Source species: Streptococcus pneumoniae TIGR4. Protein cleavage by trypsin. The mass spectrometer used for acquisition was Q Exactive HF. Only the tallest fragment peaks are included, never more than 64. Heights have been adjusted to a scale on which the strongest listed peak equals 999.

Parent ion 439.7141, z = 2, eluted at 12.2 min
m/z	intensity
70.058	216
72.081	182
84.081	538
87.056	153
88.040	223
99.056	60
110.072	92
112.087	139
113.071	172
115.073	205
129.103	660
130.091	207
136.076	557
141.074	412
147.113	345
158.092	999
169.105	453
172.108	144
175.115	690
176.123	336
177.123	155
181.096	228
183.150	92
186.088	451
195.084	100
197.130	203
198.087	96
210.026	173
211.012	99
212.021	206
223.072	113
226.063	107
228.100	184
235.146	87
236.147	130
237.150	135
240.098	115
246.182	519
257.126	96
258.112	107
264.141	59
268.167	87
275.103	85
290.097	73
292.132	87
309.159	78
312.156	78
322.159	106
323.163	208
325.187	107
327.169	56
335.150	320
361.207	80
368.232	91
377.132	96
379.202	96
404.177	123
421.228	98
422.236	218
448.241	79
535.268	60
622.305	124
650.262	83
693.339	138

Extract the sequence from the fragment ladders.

A neutral mass of 877.414 Da follows from the precursor at m/z 439.7141 with charge 2+.

In the y series, reading runs from the C-terminus and begins at water plus a proton (19.018):
y1 147.113: +128.095 = K
y2 246.182: +99.069 = V
y3 361.207: +115.025 = D
y4 448.241: +87.034 = S
y5 535.268: +87.027 = S
y6 622.305: +87.037 = S
y7 693.339: +71.034 = A
From the last y ion to the intact peptide (MH+): 185.08 = maybe A + N, or G + Q; order not shown

We read the b series from the N-terminus, starting from a proton (1.007):
b2 186.088: +185.081 = maybe A + N, or G + Q; order not shown
b3 257.126: +71.038 = A

Reading, N- to C-terminus: [185.081 Da]ASSSDVK (unresolved stretches are given as masses).

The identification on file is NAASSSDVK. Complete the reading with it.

NA weighs 185.080, for the gap of 185.081.
Total: 877.414 Da calculated, 877.414 Da from the precursor.

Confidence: high
Peak labels: [(147.113, "y1"), (246.182, "y2"), (361.207, "y3"), (448.241, "y4"), (535.268, "y5"), (622.305, "y6"), (693.339, "y7"), (186.088, "b2"), (257.126, "b3"), (129.103, "y1-H2O"), (240.098, "b3-NH3"), (87.056, "a1"), (158.092, "a2"), (290.097, "int. SSD"), (377.132, "int. SSSD"), (72.081, "imm(V)"), (84.081, "imm(K-NH3)"), (88.040, "imm(D)")]